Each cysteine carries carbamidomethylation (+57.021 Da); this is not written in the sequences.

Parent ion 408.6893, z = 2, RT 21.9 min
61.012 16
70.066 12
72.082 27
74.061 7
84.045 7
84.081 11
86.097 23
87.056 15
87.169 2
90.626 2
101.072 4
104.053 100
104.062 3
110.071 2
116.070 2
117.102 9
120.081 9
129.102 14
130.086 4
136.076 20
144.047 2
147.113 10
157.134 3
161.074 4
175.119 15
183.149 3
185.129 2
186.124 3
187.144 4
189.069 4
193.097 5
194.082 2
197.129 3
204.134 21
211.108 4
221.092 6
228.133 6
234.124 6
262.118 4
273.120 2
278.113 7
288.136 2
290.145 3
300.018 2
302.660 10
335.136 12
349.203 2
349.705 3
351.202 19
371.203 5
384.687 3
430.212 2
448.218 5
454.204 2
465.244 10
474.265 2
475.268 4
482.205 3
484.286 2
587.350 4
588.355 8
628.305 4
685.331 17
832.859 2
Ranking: {"MGYNFGK": "99%"}
Mods: none | Chemical formula: C37H53N9O10S | Theoretical neutral mass: 815.3636 Da | Error: +0.5 ppm | Intensity explained: 59% | Bond coverage: 6 of 6 | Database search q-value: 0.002
Labelled peaks:
mz,ion
84.081,immonium K-NH3
87.056,immonium N
104.053,immonium M
120.081,immonium F
129.102,y1-H2O
130.086,y1-NH3
136.076,immonium Y
147.113,y1
161.074,a2
186.124,y2-H2O
189.069,b2
193.097,int(GY-CO)
204.134,y2
221.092,int(GY)
234.124,int(NF-CO)
262.118,int(NF)
278.113,int(YN)
335.136,int(GYN)
351.202,y3
448.218,y4-NH3
465.244,y4
482.205,int(GYNF)
628.305,y5
685.331,y6

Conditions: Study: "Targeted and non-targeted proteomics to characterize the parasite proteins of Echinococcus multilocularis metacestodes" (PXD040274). Species of origin: Echinococcus multilocularis. Sample conditions: material: metacestode vesicle tissue; method: nanoLC C18, Q Exactive, data-dependent label-free. Proteins were proteolysed with trypsin. These are HCD spectra.